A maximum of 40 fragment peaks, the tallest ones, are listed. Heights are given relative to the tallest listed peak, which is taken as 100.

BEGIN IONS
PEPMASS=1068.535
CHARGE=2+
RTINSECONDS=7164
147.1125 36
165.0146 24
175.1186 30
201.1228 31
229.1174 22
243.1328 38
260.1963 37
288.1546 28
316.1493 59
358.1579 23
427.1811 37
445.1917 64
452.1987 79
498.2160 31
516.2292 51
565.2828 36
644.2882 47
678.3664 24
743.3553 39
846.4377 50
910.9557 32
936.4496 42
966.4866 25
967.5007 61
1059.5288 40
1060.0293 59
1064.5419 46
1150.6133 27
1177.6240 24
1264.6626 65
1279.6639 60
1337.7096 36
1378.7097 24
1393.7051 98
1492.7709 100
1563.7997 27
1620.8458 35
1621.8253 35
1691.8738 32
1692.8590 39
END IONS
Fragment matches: y1 = 175.1186, internal SDL = 316.1493, internal SDLE = 445.1917, y8 = 966.4866, p-18^2 = 1059.5288, p-17^2 = 1060.0293, y10 = 1150.6133, y11 = 1279.6639, y12 = 1378.7097, y13 = 1492.7709, y14 = 1563.7997, y15 = 1692.8590
Candidates: {"KSDLEANVEALVEESSFLR": "fair", "KSDLEANVEALVEESN[Deamidated]FLK": "speculative"}

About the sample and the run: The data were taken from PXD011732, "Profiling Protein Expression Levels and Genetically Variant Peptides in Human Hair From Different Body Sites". Species sampled: Homo sapiens. The proteins were cleaved with trypsin. Instrument: Q Exactive, HCD.